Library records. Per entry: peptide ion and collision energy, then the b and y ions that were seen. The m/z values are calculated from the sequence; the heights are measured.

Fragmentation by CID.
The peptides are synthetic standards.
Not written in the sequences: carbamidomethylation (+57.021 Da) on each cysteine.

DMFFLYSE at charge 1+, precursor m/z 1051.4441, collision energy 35
BEGIN PEAKS
394.143 (40) b3
511.240 (70) y4
541.212 (70) b4
654.296 (400) b5
658.308 (80) y5
805.377 (60) y6
817.359 (1000) b6
904.391 (490) b7
END PEAKS

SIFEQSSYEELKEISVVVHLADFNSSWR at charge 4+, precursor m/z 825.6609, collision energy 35
BEGIN PEAKS
700.713 (10) y18³⁺
715.862 (10) y12²⁺
735.707 (10) b19³⁺
743.727 (20) y19³⁺
765.397 (10) y13²⁺
786.741 (30) y20³⁺
796.374 (20) y6
808.913 (40) y14²⁺
841.096 (20) y21³⁺
842.409 (10) b14²⁺
865.455 (10) y15²⁺
870.106 (30) y22³⁺
899.117 (140) y23³⁺
911.401 (20) y7
929.976 (20) y16²⁺
935.459 (30) b16²⁺
941.803 (160) y24³⁺
942.420 (140) b8
951.471 (20) b25³⁺
982.438 (30) y8
984.994 (230) b17²⁺
1034.528 (1000) b18²⁺
1095.522 (20) y9
1179.608 (10) y20²⁺
END PEAKS

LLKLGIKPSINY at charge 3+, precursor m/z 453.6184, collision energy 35
BEGIN PEAKS
182.081 (240) y1
227.175 (30) b2
296.124 (60) y2
319.734 (10) b6²⁺
355.270 (20) b3
383.781 (70) b7²⁺
468.354 (20) b4
532.366 (210) b10²⁺
566.840 (40) y10²⁺
589.387 (1000) b11²⁺
593.293 (30) y5
623.382 (20) y11²⁺
638.460 (80) b6
END PEAKS

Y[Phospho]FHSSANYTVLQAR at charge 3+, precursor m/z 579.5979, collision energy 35
BEGIN PEAKS
175.119 (20) y1
187.611 (10) y3²⁺
244.153 (40) y4²⁺
246.156 (60) y2
293.687 (30) y5²⁺
344.211 (60) y6²⁺
351.618 (580) b5²⁺
374.215 (260) y3
387.136 (30) b6²⁺
425.743 (30) y7²⁺
444.158 (70) b7²⁺
482.764 (20) y8²⁺
487.299 (1000) y4
518.283 (250) y9²⁺
525.689 (310) b8²⁺
528.164 (20) b3
561.799 (340) y10²⁺
586.367 (270) y5
605.315 (30) y11²⁺
625.748 (590) b10²⁺
673.844 (160) y12²⁺
682.290 (250) b11²⁺
687.415 (170) y6
702.228 (110) b5
746.319 (120) b12²⁺
747.378 (30) y13²⁺
773.265 (60) b6
781.837 (90) b13²⁺
850.478 (20) y7
887.308 (50) b7
1035.558 (200) y9
1050.372 (50) b8
1151.419 (30) b9
1250.488 (30) b10
END PEAKS

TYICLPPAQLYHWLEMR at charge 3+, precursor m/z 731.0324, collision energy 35
BEGIN PEAKS
265.118 (60) b2
274.647 (20) y4²⁺
378.202 (40) b3
538.233 (30) b4
638.319 (10) y9²⁺
651.317 (130) b5
722.364 (160) y11²⁺
770.890 (1000) y12²⁺
827.432 (260) y13²⁺
845.423 (10) b7
907.447 (560) y14²⁺
963.990 (410) y15²⁺
END PEAKS

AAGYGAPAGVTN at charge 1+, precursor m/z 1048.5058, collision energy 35
BEGIN PEAKS
558.288 (1000) y6
588.278 (10) b7
629.325 (130) y7
659.315 (100) b8
686.347 (150) y8
716.336 (80) b9
815.405 (880) b10
849.410 (60) y9
906.432 (320) y10
916.452 (330) b11
977.469 (30) y11
END PEAKS

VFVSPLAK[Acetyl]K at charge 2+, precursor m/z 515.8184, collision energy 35
BEGIN PEAKS
247.144 (520) b2
299.700 (40) y5²⁺
317.218 (30) y2
346.213 (220) b3
388.255 (40) y3
392.750 (100) y7²⁺
433.245 (180) b4
466.284 (60) y8²⁺
501.340 (10) y4
598.392 (390) y5
643.381 (20) b6
685.424 (680) y6
714.419 (20) b7
784.493 (1000) y7
884.524 (70) b8
931.561 (20) y8
END PEAKS

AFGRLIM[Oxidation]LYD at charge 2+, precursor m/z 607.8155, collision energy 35
BEGIN PEAKS
297.108 (90) y2
403.223 (20) b7²⁺
410.192 (40) y3
432.235 (20) b4
459.765 (190) b8²⁺
498.763 (30) y8²⁺
541.297 (1000) b9²⁺
545.319 (30) b5
557.228 (110) y4
572.297 (10) y9²⁺
658.404 (150) b6
670.312 (10) y5
805.439 (170) b7
918.523 (330) b8
996.518 (40) y8
END PEAKS

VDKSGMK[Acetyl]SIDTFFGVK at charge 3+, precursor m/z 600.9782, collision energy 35
BEGIN PEAKS
215.103 (30) b2
225.639 (30) y4²⁺
244.129 (30) b5²⁺
246.181 (10) y2
303.203 (50) y3
343.198 (40) b3
349.697 (10) y6²⁺
394.702 (110) b7²⁺
407.211 (20) y7²⁺
430.230 (40) b4
438.218 (110) b8²⁺
450.271 (70) y4
463.753 (70) y8²⁺
487.251 (30) b5
494.760 (320) b9²⁺
507.269 (50) y9²⁺
552.274 (260) b10²⁺
592.322 (130) y10²⁺
618.292 (50) b6
657.842 (30) y11²⁺
676.332 (40) b12²⁺
686.352 (20) y12²⁺
698.387 (200) y6
729.869 (60) y13²⁺
749.866 (20) b13²⁺
778.377 (10) b14²⁺
788.397 (110) b7
793.916 (210) y14²⁺
813.414 (1000) y7
827.911 (100) b15²⁺
851.429 (170) y15²⁺
875.429 (130) b8
926.498 (140) y8
988.513 (20) b9
1013.530 (190) y9
END PEAKS

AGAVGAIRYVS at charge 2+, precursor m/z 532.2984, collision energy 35
BEGIN PEAKS
200.103 (30) b3
205.118 (10) y2
299.171 (60) b4
348.711 (10) b8²⁺
356.193 (30) b5
368.182 (30) y3
427.230 (70) b6
430.243 (260) b9²⁺
432.751 (30) y8²⁺
468.269 (20) y9²⁺
479.777 (1000) b10²⁺
496.780 (20) y10²⁺
524.283 (70) y4
540.314 (30) b7
637.367 (100) y5
696.415 (90) b8
708.404 (60) y6
765.425 (260) y7
859.478 (210) b9
864.494 (20) y8
958.547 (30) b10
END PEAKS

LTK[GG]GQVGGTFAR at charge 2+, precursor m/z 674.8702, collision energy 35
BEGIN PEAKS
215.139 (10) b2
246.156 (40) y2
354.195 (10) y7²⁺
371.216 (10) b6²⁺
393.224 (80) y3
428.238 (70) b8²⁺
457.277 (240) b3
494.272 (50) y4
514.298 (60) b4
551.294 (110) y5
552.296 (50) b10²⁺
567.804 (1000) y10²⁺
587.814 (20) b11²⁺
608.315 (730) y6
618.328 (460) y11²⁺
642.357 (220) b5
707.383 (320) y7
741.425 (300) b6
798.447 (60) b7
835.442 (150) y8
855.468 (20) b8
892.464 (730) y9
956.516 (30) b9
1103.584 (20) b10
1134.601 (50) y10
1174.621 (60) b11
END PEAKS

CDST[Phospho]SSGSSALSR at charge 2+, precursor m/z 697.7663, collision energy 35
BEGIN PEAKS
262.151 (270) y2
276.065 (270) b2
310.672 (10) y6²⁺
339.182 (40) y7²⁺
363.097 (110) b3
375.235 (270) y3
446.272 (480) y4
533.304 (510) y5
544.111 (70) b4
560.238 (40) y11²⁺
617.751 (30) y12²⁺
620.336 (310) y6
631.143 (1000) b5
677.358 (730) y7
718.175 (20) b6
764.390 (670) y8
775.196 (20) b7
851.422 (580) y9
862.228 (20) b8
949.260 (20) b9
1020.298 (30) b10
1032.436 (90) y10
1119.468 (140) y11
1133.382 (70) b11
1220.414 (20) b12
1234.495 (10) y12
END PEAKS

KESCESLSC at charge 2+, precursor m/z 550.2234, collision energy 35
BEGIN PEAKS
179.048 (280) y1
258.145 (40) b2
266.081 (670) y2
345.177 (20) b3
361.145 (10) b6²⁺
379.165 (120) y3
461.203 (20) b8²⁺
466.197 (180) y4
505.208 (110) b4
595.239 (50) y5
634.250 (210) b5
721.282 (130) b6
755.270 (30) y6
834.366 (1000) b7
842.302 (80) y7
921.398 (640) b8
END PEAKS

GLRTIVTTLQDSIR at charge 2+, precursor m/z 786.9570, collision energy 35
BEGIN PEAKS
288.203 (20) y2
327.214 (100) b3
375.235 (560) y3
428.262 (30) b4
478.300 (30) b9²⁺
490.262 (40) y4
541.346 (60) b5
542.330 (20) b10²⁺
599.843 (10) b11²⁺
618.321 (50) y5
623.854 (50) y11²⁺
640.414 (120) b6
643.359 (30) b12²⁺
699.901 (10) b13²⁺
701.904 (90) y12²⁺
731.405 (100) y6
741.462 (90) b7
758.446 (150) y13²⁺
832.452 (80) y7
842.509 (50) b8
933.500 (220) y8
955.594 (100) b9
1032.568 (230) y9
1083.652 (100) b10
1145.652 (120) y10
1198.679 (1000) b11
1246.700 (200) y11
1285.711 (80) b12
1398.795 (90) b13
END PEAKS